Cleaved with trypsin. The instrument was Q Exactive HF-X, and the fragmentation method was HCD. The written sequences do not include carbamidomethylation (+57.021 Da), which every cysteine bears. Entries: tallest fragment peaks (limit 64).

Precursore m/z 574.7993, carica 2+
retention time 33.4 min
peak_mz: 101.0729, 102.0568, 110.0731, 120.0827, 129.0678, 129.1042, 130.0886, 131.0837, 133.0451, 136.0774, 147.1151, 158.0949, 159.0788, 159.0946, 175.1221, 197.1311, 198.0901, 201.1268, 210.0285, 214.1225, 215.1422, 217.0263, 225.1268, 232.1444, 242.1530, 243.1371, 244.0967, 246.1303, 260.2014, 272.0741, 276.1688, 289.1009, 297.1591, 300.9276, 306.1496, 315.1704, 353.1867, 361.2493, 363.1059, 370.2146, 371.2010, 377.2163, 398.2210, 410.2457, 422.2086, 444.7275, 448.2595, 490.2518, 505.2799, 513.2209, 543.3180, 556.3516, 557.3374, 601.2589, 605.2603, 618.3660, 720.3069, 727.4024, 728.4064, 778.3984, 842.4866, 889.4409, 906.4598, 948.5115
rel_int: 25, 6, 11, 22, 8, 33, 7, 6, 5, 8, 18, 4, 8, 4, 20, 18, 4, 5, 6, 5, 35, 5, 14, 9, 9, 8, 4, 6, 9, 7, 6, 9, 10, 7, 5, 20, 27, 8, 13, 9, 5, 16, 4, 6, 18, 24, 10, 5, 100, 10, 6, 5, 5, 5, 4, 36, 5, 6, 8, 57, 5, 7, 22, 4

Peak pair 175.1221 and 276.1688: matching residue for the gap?
Spacing 101.0467 -> threonine (T), residue mass 101.0477.

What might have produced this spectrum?
1. ELQCIGATTR: 99%

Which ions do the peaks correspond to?
101.0729 immonium Q, 102.0568 a1, 129.0678 internal GA, 133.0451 immonium C(cam), 158.0949 y1-NH3, 175.1221 y1, 215.1422 a2, 225.1268 b2-H2O, 242.1530 internal LQ, 243.1371 b2, 276.1688 y2, 289.1009 internal QC, 353.1867 b3-H2O, 371.2010 b3, 377.2163 y3, 444.7275 y8-H2O^2, 448.2595 y4, 505.2799 y5, 513.2209 b4-H2O, 618.3660 y6, 778.3984 y7, 906.4598 y8

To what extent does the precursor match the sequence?
Calculated m/z 574.7901 implies an error of +16.1 ppm.

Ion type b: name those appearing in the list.
b2 and b3.